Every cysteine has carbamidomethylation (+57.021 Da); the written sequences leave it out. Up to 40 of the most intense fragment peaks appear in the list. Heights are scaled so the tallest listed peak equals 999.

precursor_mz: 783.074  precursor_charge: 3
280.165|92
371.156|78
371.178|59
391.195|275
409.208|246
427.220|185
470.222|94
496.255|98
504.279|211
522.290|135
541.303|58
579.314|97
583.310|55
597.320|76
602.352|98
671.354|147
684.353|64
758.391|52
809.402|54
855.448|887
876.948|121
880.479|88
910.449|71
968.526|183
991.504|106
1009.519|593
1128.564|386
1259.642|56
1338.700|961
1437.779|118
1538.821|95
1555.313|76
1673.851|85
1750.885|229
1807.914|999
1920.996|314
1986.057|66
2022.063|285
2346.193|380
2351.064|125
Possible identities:
1. EPVTLGPDTVPICLPQQHFAK [98%]
PTMs: only the fixed ones
Elemental formula: C106H167N27O31S
Calculated monoisotopic mass: 2346.2042 Da
Intensity explained: 73%
Matched peaks: 1807.914: y16, 1338.700: y11, 855.448: y7, 1009.519: b10, 1128.564: y9, 1920.996: y17, 2022.063: y18, 409.208: b4-H2O, 1750.885: y15, 427.220: b4, 968.526: y8, 522.290: b5-H2O, 1437.779: y12, 991.504: b10-H2O, 579.314: b6-H2O, 1538.821: y13, 371.156: GPDT internal, 597.320: b6, 910.449: b9, 809.402: b8, 758.391: y6

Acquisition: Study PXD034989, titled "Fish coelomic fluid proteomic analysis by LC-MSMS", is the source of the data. Cleaved with trypsin. Acquisition instrument: timsTOF Pro.